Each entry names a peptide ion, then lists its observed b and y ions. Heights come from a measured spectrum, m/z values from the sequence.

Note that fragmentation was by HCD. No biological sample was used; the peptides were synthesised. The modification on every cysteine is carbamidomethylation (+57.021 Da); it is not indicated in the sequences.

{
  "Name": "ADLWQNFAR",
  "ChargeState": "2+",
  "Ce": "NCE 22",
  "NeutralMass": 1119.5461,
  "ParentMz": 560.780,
  "peaks": [[175.119, 8, "y1"], [187.071, 9, "b2"], [246.156, 11, "y2"], [300.155, 25, "b3"], [393.224, 10, "y3"], [411.206, 31, "y6++"], [467.748, 53, "y7++"], [486.235, 21, "b4"], [507.267, 40, "y4"], [525.262, 5, "y8++"], [614.293, 6, "b5"], [635.326, 100, "y5"], [728.336, 2, "b6"], [821.405, 77, "y6"], [875.405, 4, "b7"], [934.489, 14, "y7"], [946.442, 2, "b8"], [1049.516, 2, "y8"]]
}

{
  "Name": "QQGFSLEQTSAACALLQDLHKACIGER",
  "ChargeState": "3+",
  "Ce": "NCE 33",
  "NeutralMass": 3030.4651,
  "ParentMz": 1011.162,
  "peaks": [[175.119, 75, "y1"], [181.095, 9, "y3++"], [257.124, 36, "b2"], [314.146, 14, "b3"], [361.183, 33, "y3"], [461.214, 8, "b4"], [474.267, 31, "y4"], [485.748, 10, "y8++"], [634.298, 62, "y5"], [663.833, 12, "y11++"], [705.335, 100, "y6"], [812.435, 13, "y14++"], [833.430, 73, "y7"], [892.451, 15, "y15++"], [927.969, 21, "y16++"], [963.488, 16, "y17++"], [970.489, 80, "y8"], [1007.004, 20, "y18++"], [1057.528, 11, "y19++"], [1083.573, 57, "y9"], [1186.078, 8, "y21++"], [1198.600, 47, "y10"], [1199.595, 38, "b22++"], [1242.620, 10, "y22++"], [1326.658, 54, "y11"], [1439.742, 46, "y12"], [1552.826, 16, "y13"], [1623.864, 12, "y14"], [1783.894, 14, "y15"]]
}

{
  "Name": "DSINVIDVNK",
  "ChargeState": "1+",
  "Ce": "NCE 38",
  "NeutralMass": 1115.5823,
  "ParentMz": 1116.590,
  "peaks": [[147.113, 18, "y1"], [203.066, 28, "b2"], [261.156, 52, "y2"], [316.150, 48, "b3"], [360.224, 28, "y3"], [430.193, 100, "b4"], [475.251, 27, "y4"], [529.262, 63, "b5"], [588.335, 20, "y5"]]
}

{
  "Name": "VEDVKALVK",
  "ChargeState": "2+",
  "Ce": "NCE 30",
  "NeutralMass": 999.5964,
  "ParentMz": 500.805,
  "peaks": [[147.113, 40, "y1"], [229.118, 48, "b2"], [246.181, 11, "y2"], [329.237, 10, "y6++"], [344.145, 29, "b3"], [359.265, 5, "y3"], [386.750, 32, "y7++"], [430.302, 19, "y4"], [443.214, 5, "b4"], [451.271, 47, "y8++"], [558.397, 23, "y5"], [571.309, 2, "b5"], [642.346, 9, "b6"], [657.466, 22, "y6"], [755.430, 24, "b7"], [772.493, 100, "y7"], [854.498, 11, "b8"], [901.535, 45, "y8"]]
}

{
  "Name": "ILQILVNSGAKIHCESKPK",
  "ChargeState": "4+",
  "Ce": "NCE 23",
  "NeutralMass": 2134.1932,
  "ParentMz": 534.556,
  "peaks": [[147.113, 1, "y1"], [227.175, 31, "b2"], [244.166, 1, "y2"], [355.234, 16, "b3"], [374.687, 1, "y6++"], [447.903, 1, "y12+++"], [468.318, 4, "b4"], [485.917, 6, "y13+++"], [499.758, 1, "y8++"], [518.940, 15, "y14+++"], [556.635, 22, "y15+++"], [581.402, 3, "b5"], [588.335, 5, "y5"], [588.654, 5, "b16+++"], [594.329, 51, "y16+++"], [627.835, 4, "y11++"], [631.352, 92, "b17+++"], [637.016, 100, "y17+++"], [671.351, 5, "y12++"], [674.710, 30, "y18+++"], [728.372, 12, "y13++"], [748.366, 1, "y6"], [777.906, 8, "y14++"], [834.448, 9, "y15++"], [890.991, 3, "y16++"]]
}

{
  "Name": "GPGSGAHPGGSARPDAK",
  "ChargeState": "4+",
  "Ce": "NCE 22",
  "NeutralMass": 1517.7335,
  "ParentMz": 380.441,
  "peaks": [[147.113, 3, "y1"], [155.081, 13, "b2"], [212.103, 2, "b3"], [218.150, 31, "y2"], [282.630, 2, "b7++"], [319.170, 19, "y10+++"], [407.543, 7, "y13+++"], [429.725, 2, "y9++"], [434.538, 11, "b15+++"], [436.553, 13, "y14+++"], [455.560, 100, "y15+++"], [478.251, 28, "y10++"], [487.911, 3, "y16+++"], [546.781, 5, "y11++"], [564.253, 3, "b7"], [610.810, 5, "y13++"]]
}

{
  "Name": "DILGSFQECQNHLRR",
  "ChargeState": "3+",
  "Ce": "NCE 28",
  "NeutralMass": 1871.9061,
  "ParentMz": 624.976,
  "peaks": [[175.119, 3, "y1"], [229.118, 24, "b2"], [342.202, 2, "b3"], [399.224, 1, "b4"], [492.251, 3, "y7++"], [556.773, 3, "y8++"], [620.802, 6, "y9++"], [694.336, 9, "y10++"], [737.852, 18, "y11++"], [761.383, 1, "b7"], [766.363, 100, "y12++"], [822.905, 99, "y13++"]]
}

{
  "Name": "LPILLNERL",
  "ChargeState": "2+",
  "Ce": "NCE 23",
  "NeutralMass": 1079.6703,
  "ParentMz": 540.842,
  "peaks": [[132.102, 1, "y1"], [211.144, 20, "b2"], [288.203, 1, "y2"], [324.228, 18, "b3"], [379.232, 1, "y6++"], [417.246, 2, "y3"], [435.774, 6, "y7++"], [437.312, 13, "b4"], [475.295, 6, "b8++"], [484.300, 100, "y8++"], [531.289, 18, "y4"], [550.396, 7, "b5"], [644.373, 28, "y5"], [664.439, 1, "b6"], [757.457, 30, "y6"], [793.482, 1, "b7"], [870.541, 22, "y7"], [967.594, 7, "y8"]]
}

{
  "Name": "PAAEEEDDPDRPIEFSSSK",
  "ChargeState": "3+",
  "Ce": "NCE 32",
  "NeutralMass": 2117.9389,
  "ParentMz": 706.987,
  "peaks": [[147.113, 14, "y1"], [169.097, 59, "b2"], [234.145, 20, "y2"], [240.134, 26, "b3"], [321.177, 14, "y3"], [369.177, 17, "b4"], [408.209, 13, "y4"], [447.732, 1, "y8++"], [498.219, 7, "b5"], [525.783, 10, "y9++"], [555.277, 13, "y5"], [613.252, 2, "b11++"], [627.262, 3, "b6"], [631.822, 100, "y11++"], [684.320, 7, "y6"], [689.336, 17, "y12++"], [718.320, 1, "b13++"], [742.289, 5, "b7"], [746.849, 10, "y13++"], [782.842, 4, "b14++"], [811.371, 14, "y14++"], [857.316, 14, "b8"], [875.892, 24, "y15++"], [894.457, 9, "y8"], [940.413, 23, "y16++"], [975.932, 54, "y17++"], [1011.450, 34, "y18++"], [1050.558, 6, "y9"], [1262.638, 14, "y11"], [1377.664, 2, "y12"], [1492.691, 1, "y13"]]
}

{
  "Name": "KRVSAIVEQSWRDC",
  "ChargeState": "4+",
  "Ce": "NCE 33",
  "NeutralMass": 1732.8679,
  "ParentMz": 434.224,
  "peaks": [[179.048, 100, "y1"], [271.674, 5, "b5++"], [285.203, 3, "b2"], [294.075, 14, "y2"], [318.632, 4, "y4++"], [328.216, 49, "b6++"], [362.148, 5, "y5++"], [377.750, 37, "b7++"], [384.272, 2, "b3"], [428.907, 3, "b11+++"], [442.272, 24, "b8++"], [450.177, 77, "y3"], [471.304, 3, "b4"], [506.301, 2, "b9++"], [542.341, 34, "b5"], [636.256, 81, "y4"], [655.425, 73, "b6"], [723.288, 72, "y5"], [754.493, 25, "b7"], [851.346, 4, "y6"], [883.536, 6, "b8"]]
}

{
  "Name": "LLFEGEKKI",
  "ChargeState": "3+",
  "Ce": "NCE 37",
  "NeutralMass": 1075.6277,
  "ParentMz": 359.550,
  "peaks": [[132.102, 24, "y1"], [227.175, 10, "b2"], [260.197, 100, "y2"], [287.682, 4, "y5++"], [388.292, 54, "y3"], [425.737, 3, "y7++"], [517.334, 4, "y4"], [574.356, 39, "y5"], [703.398, 29, "y6"], [850.467, 15, "y7"]]
}

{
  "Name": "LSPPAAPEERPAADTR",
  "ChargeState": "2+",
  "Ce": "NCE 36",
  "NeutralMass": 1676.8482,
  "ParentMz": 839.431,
  "peaks": [[175.119, 11, "y1"], [276.167, 100, "y2"], [458.236, 3, "y8++"], [537.303, 2, "b6"], [571.283, 2, "y10++"], [630.321, 6, "y6"], [690.847, 2, "y13++"], [739.373, 29, "y14++"], [782.889, 5, "y15++"], [1380.687, 2, "y13"], [1402.696, 34, "b14"]]
}

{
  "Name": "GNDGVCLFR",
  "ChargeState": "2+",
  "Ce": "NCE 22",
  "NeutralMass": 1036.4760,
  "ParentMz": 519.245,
  "peaks": [[172.072, 25, "b2"], [175.119, 13, "y1"], [287.099, 17, "b3"], [298.155, 2, "y4++"], [322.187, 20, "y2"], [344.120, 5, "b4"], [347.689, 2, "y5++"], [376.200, 1, "y6++"], [433.713, 11, "y7++"], [435.271, 15, "y3"], [443.188, 15, "b5"], [490.735, 5, "y8++"], [595.302, 100, "y4"], [603.219, 2, "b6"], [694.370, 12, "y5"], [716.303, 2, "b7"], [751.392, 29, "y6"], [863.372, 1, "b8"], [866.419, 29, "y7"]]
}